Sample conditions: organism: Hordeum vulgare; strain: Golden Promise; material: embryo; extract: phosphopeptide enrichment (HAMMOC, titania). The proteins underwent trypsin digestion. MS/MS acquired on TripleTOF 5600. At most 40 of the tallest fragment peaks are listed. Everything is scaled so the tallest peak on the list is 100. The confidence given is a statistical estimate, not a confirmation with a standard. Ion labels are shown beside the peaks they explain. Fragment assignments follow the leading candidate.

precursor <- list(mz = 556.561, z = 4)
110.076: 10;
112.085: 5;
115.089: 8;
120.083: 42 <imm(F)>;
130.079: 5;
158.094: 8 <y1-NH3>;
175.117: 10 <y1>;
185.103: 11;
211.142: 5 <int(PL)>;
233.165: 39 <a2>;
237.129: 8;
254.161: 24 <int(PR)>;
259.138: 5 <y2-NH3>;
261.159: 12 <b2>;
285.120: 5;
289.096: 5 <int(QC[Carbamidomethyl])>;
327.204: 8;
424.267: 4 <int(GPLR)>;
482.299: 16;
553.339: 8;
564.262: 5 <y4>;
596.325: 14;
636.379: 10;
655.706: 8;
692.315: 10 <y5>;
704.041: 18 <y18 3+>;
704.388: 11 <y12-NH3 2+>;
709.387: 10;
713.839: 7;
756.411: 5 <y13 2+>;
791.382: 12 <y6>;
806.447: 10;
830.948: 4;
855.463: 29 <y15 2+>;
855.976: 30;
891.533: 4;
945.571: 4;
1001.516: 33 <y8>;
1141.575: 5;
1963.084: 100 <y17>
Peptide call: IFPRPTSGPLRPIVQC[Carbamidomethyl]QTR
Match confidence: confident, 99%
Elemental formula: C98H163N31O26S
Monoisotopic mass: 2222.2106 Da
Matched intensity: 66%
Cleavages seen: 9 of 18
Neutral mass: 2222.215 Da